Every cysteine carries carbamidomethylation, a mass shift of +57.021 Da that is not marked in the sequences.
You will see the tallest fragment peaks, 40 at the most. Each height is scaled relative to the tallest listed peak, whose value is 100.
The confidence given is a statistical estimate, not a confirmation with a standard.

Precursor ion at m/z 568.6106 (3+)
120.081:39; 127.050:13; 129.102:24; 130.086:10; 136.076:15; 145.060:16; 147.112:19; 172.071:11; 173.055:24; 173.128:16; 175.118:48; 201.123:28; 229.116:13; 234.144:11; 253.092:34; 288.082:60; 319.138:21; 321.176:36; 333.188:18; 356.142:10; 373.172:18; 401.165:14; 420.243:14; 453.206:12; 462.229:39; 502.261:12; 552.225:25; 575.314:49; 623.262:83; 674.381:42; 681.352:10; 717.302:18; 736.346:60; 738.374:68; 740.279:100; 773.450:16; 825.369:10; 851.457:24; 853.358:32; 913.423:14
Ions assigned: y1 147.112; y2 234.144; y3 321.176; y4 420.243; y6 681.352; y7 738.374; y8 851.457; b2 253.092; b2^2 127.050; b4 453.206; b7 740.279; b8 853.358; y1-H2O 129.102; y1-NH3 130.086; a8 825.369; int(DGD) 288.082; int(GNF) 319.138; int(SLDG) 373.172; int(LDGD) 401.165; F immonium 120.081
First choice: HDSLDGDILGNFVSSK (99%)
Mods: none
Theoretical neutral mass: 1702.8162 Da
Mass error: -3.7 ppm
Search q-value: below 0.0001
Organism: Mus musculus
Probable co-eluting peptide: DKGSVDDLTVVLESAR, charge 3, m/z 568.63; its peaks: y1 175.118; y3 333.188; y4 462.229; y5 575.314; y6 674.381; b7 717.302; y7 773.450

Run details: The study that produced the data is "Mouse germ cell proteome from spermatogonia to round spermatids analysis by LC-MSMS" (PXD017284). The origin of the sample is Mus musculus. Experimental condition: material: male germ cells; time: round spermatids; fraction: fraction 1. The enzyme used for digestion was trypsin. Instrument: Q Exactive HF, HCD.